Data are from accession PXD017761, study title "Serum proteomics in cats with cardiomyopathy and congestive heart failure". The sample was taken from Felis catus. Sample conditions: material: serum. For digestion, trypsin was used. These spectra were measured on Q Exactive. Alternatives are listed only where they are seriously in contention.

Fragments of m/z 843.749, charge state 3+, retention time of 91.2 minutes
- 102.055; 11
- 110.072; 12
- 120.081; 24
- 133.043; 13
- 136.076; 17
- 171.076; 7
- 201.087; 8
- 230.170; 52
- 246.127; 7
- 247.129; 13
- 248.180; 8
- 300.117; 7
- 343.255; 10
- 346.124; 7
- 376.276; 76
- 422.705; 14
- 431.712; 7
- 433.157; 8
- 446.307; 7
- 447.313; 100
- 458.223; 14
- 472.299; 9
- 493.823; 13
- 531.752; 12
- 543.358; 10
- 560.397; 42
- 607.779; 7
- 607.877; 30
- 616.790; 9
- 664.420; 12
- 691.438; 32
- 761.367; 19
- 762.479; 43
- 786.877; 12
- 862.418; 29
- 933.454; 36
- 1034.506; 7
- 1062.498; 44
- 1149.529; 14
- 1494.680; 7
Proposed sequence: (tmt)-IEC(cam)ETAESTEDC(cam)IAMIAK(tmt)
Conf.: secure, 99%
Modifications: a TMT 6/10/11-plex tag on the N-terminus, carbamidomethylation on C3, carbamidomethylation on C12 and a TMT 6/10/11-plex tag on K18 | Intensity explained: 69% | Bonds covered: 12 of 17 | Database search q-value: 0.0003 | Protein: Serotransferrin (TF, A0ABI7XZV6) | Organism: Felis catus
Fragment matches: 102.06 E immonium | 133.04 C(cam) immonium | 201.09 int AE | 230.17 cleaved tag | 343.26 b1 | 346.12 int TED | 376.28 y1 | 433.16 int STED | 447.31 y2 | 472.30 b2 | 560.40 y3 | 691.44 y4 | 761.37 b4 | 762.48 y5 | 862.42 b5 | 933.45 b6 | 1034.51 a7 | 1062.50 b7 | 1149.53 b8